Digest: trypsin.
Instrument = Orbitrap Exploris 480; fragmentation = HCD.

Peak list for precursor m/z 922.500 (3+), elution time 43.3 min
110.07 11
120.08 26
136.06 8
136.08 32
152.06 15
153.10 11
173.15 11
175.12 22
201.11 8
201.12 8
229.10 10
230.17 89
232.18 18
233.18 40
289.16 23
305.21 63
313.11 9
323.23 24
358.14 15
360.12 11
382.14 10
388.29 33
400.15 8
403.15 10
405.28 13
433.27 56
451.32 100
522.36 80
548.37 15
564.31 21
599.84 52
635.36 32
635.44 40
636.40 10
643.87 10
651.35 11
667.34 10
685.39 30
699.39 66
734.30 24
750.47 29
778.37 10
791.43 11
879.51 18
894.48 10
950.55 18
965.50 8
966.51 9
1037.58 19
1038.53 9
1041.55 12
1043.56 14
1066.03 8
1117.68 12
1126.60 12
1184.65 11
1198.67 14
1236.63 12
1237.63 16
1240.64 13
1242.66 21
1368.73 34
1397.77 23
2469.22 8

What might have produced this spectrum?
(+304.21)-QMSK(+304.21)DAQPSFSAEDIAK(+304.21) - confident, 99%

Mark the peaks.
451.32 y1 | 522.36 y2 | 699.39 b7^2 | 305.21 tag ion | 433.27 b1 | 599.84 b5^2 | 635.44 y3 | 1368.73 y10 | 635.36 b6^2 | 750.47 y4 | 120.08 imm F | 1397.77 b7 | 564.31 b2 | 1037.58 y7 | 879.51 y5 | 950.55 y6 | 1198.67 b5 | 405.28 a1 | 651.35 b3 | 1184.65 y8 | 791.43 b9^2 | 403.15 SAED internal | 1066.03 b14^2

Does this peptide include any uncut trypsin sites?
Uncut after K4; total 1.